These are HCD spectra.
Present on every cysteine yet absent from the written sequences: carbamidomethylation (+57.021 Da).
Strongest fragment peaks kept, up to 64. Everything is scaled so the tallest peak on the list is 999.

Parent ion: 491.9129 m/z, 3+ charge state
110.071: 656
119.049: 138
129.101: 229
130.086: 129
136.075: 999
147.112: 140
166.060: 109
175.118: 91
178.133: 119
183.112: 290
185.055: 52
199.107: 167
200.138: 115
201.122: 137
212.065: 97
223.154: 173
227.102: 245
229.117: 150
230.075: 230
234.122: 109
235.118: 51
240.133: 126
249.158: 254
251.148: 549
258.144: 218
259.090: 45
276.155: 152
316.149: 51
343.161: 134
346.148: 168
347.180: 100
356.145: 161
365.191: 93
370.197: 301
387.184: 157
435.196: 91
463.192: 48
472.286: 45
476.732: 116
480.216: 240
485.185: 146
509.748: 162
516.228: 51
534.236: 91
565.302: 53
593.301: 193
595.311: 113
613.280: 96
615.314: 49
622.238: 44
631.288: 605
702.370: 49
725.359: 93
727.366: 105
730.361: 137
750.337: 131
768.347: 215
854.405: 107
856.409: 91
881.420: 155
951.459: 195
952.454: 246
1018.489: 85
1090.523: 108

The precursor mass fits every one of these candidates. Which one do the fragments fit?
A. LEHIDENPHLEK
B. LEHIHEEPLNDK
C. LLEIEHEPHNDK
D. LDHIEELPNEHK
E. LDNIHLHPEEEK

E, which is LDNIHLHPEEEK.

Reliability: 0.99
Fragment assignments: 110.071 is imm. H; 631.288 is y5; 480.216 is int DNIH; 129.101 is y1-H2O; 258.144 is y2-H2O; 768.347 is y6; 593.301 is b5; 509.748 is y8 2+; 356.145 is int PEE; 387.184 is y3-H2O; 276.155 is y2; 229.117 is b2; 485.185 is int PEEE; 147.112 is y1; 201.122 is a2; 343.161 is b3; 750.337 is y6-H2O; 130.086 is y1-NH3; 613.280 is y5-H2O; 365.191 is int NIH; 534.236 is y4; 1018.489 is y8; 565.302 is a5; 316.149 is y5 2+; 516.228 is y4-H2O